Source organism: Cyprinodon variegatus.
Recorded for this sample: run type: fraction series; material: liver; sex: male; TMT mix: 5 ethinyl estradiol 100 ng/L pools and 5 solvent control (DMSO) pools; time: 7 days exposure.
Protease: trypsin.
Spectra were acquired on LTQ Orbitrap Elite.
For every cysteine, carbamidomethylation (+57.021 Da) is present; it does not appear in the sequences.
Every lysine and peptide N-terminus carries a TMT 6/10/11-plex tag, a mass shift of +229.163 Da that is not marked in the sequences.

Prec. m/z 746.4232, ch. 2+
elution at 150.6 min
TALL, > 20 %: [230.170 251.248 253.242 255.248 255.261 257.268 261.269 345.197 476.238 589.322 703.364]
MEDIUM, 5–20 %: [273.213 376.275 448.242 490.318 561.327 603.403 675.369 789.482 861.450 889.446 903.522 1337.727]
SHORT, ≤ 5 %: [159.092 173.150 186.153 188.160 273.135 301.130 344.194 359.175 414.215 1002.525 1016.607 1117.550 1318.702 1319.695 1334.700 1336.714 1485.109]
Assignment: DMLNWLNK
Confidence: high, 99%
Modified residues: only the fixed ones
Calculated mass: 1490.8321 Da
Error: -0.2 ppm
Bond coverage: 7 of 7
Organism: Cyprinodon variegatus
Measured neutral mass: 1490.832 Da
Order taken from the database: none
Assigned peaks: 159.092 is imm. W; 230.170 is intact tag; 345.197 is b1; 359.175 is internal-MLN; 376.275 is y1; 414.215 is internal-LNW; 448.242 is a2; 476.238 is b2; 490.318 is y2; 561.327 is a3; 589.322 is b3; 603.403 is y3; 675.369 is a4; 703.364 is b4; 789.482 is y4; 861.450 is a5; 889.446 is b5; 903.522 is y5; 1002.525 is b6; 1016.607 is y6